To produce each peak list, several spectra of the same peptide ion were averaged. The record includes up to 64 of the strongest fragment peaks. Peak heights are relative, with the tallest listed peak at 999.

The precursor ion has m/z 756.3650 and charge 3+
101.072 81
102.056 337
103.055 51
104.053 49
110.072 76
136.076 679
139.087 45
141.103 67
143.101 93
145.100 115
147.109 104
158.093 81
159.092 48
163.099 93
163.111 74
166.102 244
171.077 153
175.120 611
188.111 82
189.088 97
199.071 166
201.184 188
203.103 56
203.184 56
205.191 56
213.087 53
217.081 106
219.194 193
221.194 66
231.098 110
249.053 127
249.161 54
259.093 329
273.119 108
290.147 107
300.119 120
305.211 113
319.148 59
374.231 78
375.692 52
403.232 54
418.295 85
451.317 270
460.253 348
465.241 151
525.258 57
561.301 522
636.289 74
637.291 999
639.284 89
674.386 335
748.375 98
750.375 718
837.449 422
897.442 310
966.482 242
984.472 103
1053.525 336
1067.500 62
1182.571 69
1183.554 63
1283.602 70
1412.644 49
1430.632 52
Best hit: (+304.21)-C(+57.02)GDIFSTESEYLTGLDR
Estimated confidence: 99%
Modified residues: an iTRAQ 8-plex tag on the N-terminus and carbamidomethylation on C1; Formula: C90[13C]7H151N24[15N]O35S; Protein's organism: Escherichia coli; Order taken from the database: G2-D3
Peak assignments: 637.29 b3+, 750.38 b4+, 136.08 imm(Y), 175.12 y1+, 561.30 y5+, 837.45 y7+, 460.25 y4+, 102.06 imm(E), 1053.53 y9+, 674.39 y6+, 897.44 b5+, 966.48 y8+, 199.07 int ES-H2O, 171.08 int ST-H2O, 465.24 b1+, 305.21 whole tag, 231.10 int TE, 273.12 y2-NH3+, 290.15 y2+, 217.08 int ES, 984.47 b6+, 189.09 int ST, 158.09 y1-NH3+, 1283.60 y11+, 1182.57 y10+, 1067.50 b7-H2O+, 203.10 int TE-CO, 403.23 y3+, 213.09 int TE-H2O, 1430.63 b10+, 1412.64 b10-H2O+

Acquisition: The sample comes from Escherichia coli. Spectra were acquired by HCD fragmentation.